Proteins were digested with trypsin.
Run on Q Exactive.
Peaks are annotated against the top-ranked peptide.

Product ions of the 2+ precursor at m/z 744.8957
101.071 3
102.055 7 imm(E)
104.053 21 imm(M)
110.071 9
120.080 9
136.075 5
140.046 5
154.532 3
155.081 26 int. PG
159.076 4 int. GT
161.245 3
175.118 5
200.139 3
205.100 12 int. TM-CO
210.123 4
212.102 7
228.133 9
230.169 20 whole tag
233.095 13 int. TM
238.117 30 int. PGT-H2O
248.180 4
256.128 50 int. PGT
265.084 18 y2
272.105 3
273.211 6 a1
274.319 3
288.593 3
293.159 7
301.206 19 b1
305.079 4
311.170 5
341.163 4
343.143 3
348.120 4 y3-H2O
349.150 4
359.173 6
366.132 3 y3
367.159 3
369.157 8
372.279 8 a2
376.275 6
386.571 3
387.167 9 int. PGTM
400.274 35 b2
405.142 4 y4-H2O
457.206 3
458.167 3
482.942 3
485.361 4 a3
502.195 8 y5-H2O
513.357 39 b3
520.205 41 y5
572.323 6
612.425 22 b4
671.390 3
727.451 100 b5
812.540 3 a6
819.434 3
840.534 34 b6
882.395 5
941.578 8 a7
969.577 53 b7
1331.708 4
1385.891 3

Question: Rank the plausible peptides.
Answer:
* [+229.1629]-AVLVDLEPGTMD (0.99)

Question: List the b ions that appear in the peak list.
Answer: b1, b2, b3, b4, b5, b6 and b7.

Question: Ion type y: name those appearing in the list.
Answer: y2, y3 and y5.